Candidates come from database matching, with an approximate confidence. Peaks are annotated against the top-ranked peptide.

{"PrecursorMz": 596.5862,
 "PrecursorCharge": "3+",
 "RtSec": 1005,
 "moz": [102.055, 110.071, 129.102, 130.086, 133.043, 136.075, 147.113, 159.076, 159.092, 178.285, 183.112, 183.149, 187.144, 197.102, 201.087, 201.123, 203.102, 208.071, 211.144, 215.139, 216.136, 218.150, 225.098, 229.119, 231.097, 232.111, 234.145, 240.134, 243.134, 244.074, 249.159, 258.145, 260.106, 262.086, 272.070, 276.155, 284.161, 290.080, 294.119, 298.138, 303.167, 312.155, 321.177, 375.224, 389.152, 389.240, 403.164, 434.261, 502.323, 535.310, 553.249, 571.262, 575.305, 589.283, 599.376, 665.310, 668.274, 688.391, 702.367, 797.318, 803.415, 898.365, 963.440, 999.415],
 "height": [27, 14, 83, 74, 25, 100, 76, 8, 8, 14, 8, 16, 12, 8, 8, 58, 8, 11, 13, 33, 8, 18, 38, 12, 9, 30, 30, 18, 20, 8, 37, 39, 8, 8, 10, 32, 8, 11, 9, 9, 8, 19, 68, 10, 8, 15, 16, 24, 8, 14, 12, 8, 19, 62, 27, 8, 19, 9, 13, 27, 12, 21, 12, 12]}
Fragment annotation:
| m/z | ion |
|---|---|
| 129.10 | y1-H2O |
| 147.11 | y1 |
| 130.09 | y1-NH3 |
| 201.12 | y2-NH3 |
| 258.15 | internal VSA |
| 215.14 | a2 |
| 797.32 | y6 |
| 102.06 | imm E |
| 133.04 | imm C(cam) |
| 898.37 | y7 |
| 243.13 | b2 |
| 668.27 | y5 |
| 218.15 | y2 |
| 240.13 | internal VSA-H2O |
| 403.16 | b3 |
| 999.42 | y8 |
| 553.25 | y4 |
| 389.15 | internal EC[Carbamidomethyl]V |
Top hit: IEC[Carbamidomethyl]VSAETTEDC[Cysteinyl]IAK 90%
Formula: C70H118N18O30S3
Calculated mass: 1786.7423 Da
Precursor mass error: -3.1 ppm
Cleavages seen: 9 of 14
Protein's organism: Homo sapiens
Neutral mass: 1786.737 Da
Residues the ladder does not order: I1-E2, V4-E7, C12-I13

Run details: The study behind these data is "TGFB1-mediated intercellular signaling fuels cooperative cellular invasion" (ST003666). Organism(s): Homo sapiens. Sample conditions: material: conditioned medium; strain: follower subpopulation. The protease used was trypsin. Spectra were recorded on Thermo Orbitrap Fusion Lumos Tribrid using HCD fragmentation.